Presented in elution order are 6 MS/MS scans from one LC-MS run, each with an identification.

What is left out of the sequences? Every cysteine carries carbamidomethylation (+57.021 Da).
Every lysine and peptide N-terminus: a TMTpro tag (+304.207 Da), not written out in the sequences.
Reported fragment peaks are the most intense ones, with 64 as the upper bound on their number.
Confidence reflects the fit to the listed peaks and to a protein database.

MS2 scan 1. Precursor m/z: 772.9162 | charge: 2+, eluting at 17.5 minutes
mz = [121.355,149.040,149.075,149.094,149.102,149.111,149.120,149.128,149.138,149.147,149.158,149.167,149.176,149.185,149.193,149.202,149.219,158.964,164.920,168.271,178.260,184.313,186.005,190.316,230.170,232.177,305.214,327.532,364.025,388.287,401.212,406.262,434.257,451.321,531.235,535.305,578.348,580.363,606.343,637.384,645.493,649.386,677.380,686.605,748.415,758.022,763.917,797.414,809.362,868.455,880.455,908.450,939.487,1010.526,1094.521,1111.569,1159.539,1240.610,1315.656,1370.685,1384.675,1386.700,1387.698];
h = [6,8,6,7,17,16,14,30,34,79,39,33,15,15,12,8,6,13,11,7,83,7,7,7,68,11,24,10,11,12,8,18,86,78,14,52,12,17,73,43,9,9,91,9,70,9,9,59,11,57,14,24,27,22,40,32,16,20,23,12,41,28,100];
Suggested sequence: ETAAACGEK
Conf.: 99%
What each peak is: [(451.321, "y_1"), (580.363, "y_2"), (637.384, "y_3"), (797.414, "y_4"), (868.455, "y_5"), (939.487, "y_6"), (1010.526, "y_7"), (1111.569, "y_8"), (434.257, "b_1"), (535.305, "b_2"), (606.343, "b_3"), (677.380, "b_4"), (748.415, "b_5"), (908.450, "b_6"), (1094.521, "b_8"), (406.262, "a_1"), (578.348, "a_3"), (649.386, "a_4"), (880.455, "a_6"), (763.917, "prec-18(2+)"), (305.214, "tag ion")]

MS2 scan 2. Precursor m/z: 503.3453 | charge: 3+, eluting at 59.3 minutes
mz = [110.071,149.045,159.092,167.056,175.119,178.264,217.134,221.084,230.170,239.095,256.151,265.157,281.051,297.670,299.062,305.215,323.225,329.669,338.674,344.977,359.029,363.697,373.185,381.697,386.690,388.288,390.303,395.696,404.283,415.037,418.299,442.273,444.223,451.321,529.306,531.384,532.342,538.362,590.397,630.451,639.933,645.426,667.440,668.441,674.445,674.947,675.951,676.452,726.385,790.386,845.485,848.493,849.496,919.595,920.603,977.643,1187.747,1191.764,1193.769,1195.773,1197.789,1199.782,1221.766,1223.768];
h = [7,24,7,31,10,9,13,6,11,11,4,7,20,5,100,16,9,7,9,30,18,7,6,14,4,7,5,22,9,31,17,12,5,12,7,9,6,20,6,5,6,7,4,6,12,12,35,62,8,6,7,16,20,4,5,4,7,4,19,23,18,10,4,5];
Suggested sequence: LIVSALRK
Conf.: 90%
What each peak is: [(451.321, "y_1"), (977.643, "y_6"), (418.299, "b_1"), (531.384, "b_2"), (630.451, "b_3"), (590.397, "y_2-17"), (390.303, "a_1"), (305.215, "tag ion")]

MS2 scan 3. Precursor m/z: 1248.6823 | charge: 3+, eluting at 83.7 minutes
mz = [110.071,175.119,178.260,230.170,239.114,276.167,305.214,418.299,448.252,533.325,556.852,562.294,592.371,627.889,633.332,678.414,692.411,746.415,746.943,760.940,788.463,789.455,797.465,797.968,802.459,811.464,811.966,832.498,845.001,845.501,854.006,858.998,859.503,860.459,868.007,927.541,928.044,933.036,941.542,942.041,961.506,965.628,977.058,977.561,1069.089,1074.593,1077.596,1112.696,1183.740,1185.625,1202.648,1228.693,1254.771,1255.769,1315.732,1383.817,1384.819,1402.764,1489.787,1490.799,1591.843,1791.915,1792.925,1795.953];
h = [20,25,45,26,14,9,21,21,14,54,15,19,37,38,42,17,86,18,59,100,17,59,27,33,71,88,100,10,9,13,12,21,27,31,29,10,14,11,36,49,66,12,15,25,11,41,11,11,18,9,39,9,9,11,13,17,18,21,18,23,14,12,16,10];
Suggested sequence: LDKFAAEHTIFASNTSSLQITNIANATTR
Conf.: 99%
What each peak is: [(175.119, "y_1"), (276.167, "y_2"), (448.252, "y_4"), (562.294, "y_5"), (633.332, "y_6"), (746.415, "y_7"), (860.459, "y_8"), (961.506, "y_9"), (1074.593, "y_10"), (1202.648, "y_11"), (1315.732, "y_12"), (1402.764, "y_13"), (1489.787, "y_14"), (1791.915, "y_17"), (418.299, "b_1"), (533.325, "b_2"), (965.628, "b_3"), (1112.696, "b_4"), (556.852, "b_4(2+)"), (1183.740, "b_5"), (592.371, "b_5(2+)"), (1254.771, "b_6"), (627.889, "b_6(2+)"), (1383.817, "b_7"), (692.411, "b_7(2+)"), (760.940, "b_8(2+)"), (811.464, "b_9(2+)"), (868.007, "b_10(2+)"), (941.542, "b_11(2+)"), (977.058, "b_12(2+)"), (1077.596, "b_14(2+)"), (1185.625, "y_11-17"), (802.459, "b_9-18(2+)"), (858.998, "b_10-18(2+)"), (1069.089, "b_14-17(2+)"), (1490.799, "b_22-18(2+)"), (239.114, "HT internal"), (110.071, "imm H"), (305.214, "tag ion"), (811.966, "b_9(2+)+i"), (859.503, "b_10-18(2+)+i"), (942.041, "b_11(2+)+i"), (977.561, "b_12(2+)+i"), (1255.769, "b_6+i"), (1384.819, "b_7+i"), (1792.925, "y_17+i")]

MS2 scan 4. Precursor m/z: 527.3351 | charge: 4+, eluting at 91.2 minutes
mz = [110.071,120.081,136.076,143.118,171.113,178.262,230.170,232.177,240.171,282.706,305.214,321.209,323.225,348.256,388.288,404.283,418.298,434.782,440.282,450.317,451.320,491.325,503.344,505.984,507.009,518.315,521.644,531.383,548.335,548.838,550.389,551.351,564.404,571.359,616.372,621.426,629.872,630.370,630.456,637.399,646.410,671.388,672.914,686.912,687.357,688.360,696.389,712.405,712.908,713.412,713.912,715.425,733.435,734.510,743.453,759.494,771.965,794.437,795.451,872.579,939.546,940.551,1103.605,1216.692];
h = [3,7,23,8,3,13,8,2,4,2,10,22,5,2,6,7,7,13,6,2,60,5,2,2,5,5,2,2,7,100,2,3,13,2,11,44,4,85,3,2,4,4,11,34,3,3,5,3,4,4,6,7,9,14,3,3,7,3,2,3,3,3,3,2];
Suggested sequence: MKLDYILGLK
Conf.: 99%
What each peak is: [(451.320, "y_1"), (564.404, "y_2"), (282.706, "y_2(2+)"), (621.426, "y_3"), (734.510, "y_4"), (434.782, "b_2(2+)"), (491.325, "b_3(2+)"), (548.838, "b_4(2+)"), (630.370, "b_5(2+)"), (686.912, "b_6(2+)"), (743.453, "b_7(2+)"), (771.965, "b_8(2+)"), (143.118, "LG-28 internal"), (171.113, "LG internal"), (136.076, "imm Y"), (305.214, "tag ion")]

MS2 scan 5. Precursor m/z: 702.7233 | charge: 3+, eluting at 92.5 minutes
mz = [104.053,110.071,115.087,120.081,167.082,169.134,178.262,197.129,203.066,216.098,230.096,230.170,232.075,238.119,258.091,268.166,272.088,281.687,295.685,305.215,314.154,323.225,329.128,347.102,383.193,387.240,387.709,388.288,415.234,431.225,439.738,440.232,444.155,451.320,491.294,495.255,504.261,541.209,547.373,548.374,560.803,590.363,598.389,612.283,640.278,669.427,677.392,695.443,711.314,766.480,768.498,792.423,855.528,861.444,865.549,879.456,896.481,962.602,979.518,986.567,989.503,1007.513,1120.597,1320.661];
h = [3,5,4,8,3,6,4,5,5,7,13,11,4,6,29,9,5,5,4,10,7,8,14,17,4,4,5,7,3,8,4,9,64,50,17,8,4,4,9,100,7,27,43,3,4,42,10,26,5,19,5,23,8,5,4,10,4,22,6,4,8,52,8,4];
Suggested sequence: WVSDSQIMSVAFK
Conf.: 99%
What each peak is: [(451.320, "y_1"), (598.389, "y_2"), (669.427, "y_3"), (768.498, "y_4"), (855.528, "y_5"), (986.567, "y_6"), (491.294, "b_1"), (590.363, "b_2"), (677.392, "b_3"), (792.423, "b_4"), (879.456, "b_5"), (1007.513, "b_6"), (1120.597, "b_7"), (861.444, "b_5-18"), (989.503, "b_6-18"), (1320.661, "b_9-18"), (979.518, "a_6"), (104.053, "imm M"), (120.081, "imm F"), (305.215, "tag ion")]

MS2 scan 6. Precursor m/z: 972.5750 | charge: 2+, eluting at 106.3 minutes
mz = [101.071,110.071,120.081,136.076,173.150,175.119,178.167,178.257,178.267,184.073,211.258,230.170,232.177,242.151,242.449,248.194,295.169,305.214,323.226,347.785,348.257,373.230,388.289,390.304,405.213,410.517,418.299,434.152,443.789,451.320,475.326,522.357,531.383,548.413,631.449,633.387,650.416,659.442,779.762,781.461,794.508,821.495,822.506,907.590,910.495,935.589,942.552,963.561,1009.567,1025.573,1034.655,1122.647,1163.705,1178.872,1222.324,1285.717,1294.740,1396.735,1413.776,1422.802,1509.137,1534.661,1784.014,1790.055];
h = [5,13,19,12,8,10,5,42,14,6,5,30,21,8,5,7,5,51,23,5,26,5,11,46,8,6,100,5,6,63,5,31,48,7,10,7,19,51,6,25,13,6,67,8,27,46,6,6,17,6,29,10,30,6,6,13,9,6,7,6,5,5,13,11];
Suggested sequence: IIQYIVEMQAK
Conf.: 99%
What each peak is: [(451.320, "y_1"), (522.357, "y_2"), (650.416, "y_3"), (781.461, "y_4"), (910.495, "y_5"), (1009.567, "y_6"), (1122.647, "y_7"), (1285.717, "y_8"), (1413.776, "y_9"), (418.299, "b_1"), (531.383, "b_2"), (659.442, "b_3"), (822.506, "b_4"), (935.589, "b_5"), (1034.655, "b_6"), (1163.705, "b_7"), (1294.740, "b_8"), (1422.802, "b_9"), (633.387, "y_3-17"), (1396.735, "y_9-17"), (390.304, "a_1"), (631.449, "a_3"), (794.508, "a_4"), (907.590, "a_5"), (242.151, "IQ internal"), (405.213, "IQY internal"), (101.071, "imm Q"), (136.076, "imm Y"), (305.214, "tag ion")]

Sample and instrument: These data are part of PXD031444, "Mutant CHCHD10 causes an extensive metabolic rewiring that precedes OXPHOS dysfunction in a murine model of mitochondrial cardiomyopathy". The sample under study is from Mus musculus. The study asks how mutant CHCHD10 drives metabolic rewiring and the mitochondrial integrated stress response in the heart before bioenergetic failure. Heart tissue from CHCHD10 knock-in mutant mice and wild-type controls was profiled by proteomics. The sample: material: heart. The enzyme used for digestion was trypsin. The instrument was Orbitrap Fusion Lumos, and the fragmentation method was HCD.